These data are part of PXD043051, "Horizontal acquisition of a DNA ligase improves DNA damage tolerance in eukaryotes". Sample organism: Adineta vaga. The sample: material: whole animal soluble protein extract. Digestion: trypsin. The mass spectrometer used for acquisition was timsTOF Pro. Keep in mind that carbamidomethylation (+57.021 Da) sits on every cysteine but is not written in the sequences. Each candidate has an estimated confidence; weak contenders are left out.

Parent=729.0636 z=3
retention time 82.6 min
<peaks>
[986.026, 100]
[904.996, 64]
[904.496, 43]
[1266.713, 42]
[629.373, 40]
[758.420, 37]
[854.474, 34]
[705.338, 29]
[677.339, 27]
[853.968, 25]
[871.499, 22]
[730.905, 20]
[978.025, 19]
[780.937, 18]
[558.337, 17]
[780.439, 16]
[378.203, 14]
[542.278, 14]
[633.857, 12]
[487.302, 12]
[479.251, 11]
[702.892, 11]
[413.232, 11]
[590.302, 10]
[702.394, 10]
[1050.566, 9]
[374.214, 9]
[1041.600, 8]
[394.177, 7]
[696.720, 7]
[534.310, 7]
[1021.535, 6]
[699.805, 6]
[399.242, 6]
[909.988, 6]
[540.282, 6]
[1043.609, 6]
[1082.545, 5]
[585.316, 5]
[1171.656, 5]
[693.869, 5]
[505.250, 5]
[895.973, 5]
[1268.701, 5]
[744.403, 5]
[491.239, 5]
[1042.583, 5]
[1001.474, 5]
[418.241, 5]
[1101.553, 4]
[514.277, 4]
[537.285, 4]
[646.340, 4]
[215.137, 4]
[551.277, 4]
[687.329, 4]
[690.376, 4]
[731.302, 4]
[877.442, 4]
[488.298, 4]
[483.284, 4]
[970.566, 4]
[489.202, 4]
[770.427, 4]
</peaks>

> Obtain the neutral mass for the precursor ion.
2184.169 Da, where the mass equals 3 times (m/z − 1.00728).

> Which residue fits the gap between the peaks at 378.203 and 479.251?
That is a gap of 101.048, so it matches threonine (T) (residue mass 101.048).

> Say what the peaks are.
374.214 → y4
487.302 → y5
558.337 → y6
629.373 → y7
758.420 → y8
871.499 → y9
970.566 → y10
1041.600 → y11
1266.713 → y13
633.857 → y13 2+
702.394 → y14 2+
730.905 → y15 2+
780.439 → y16 2+
853.968 → y17 2+
904.496 → y18 2+
986.026 → y19 2+
1042.583 → y20 2+
215.137 → b2
378.203 → b3
479.251 → b4
854.474 → y9-NH3
693.869 → y14-NH3 2+
895.973 → y18-NH3 2+
702.892 → y14 2+ iso1
780.937 → y16 2+ iso1
904.996 → y18 2+ iso1

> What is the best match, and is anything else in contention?
TIYTFVGHPQAVIEAALAAGR
Assignment confidence: 0.99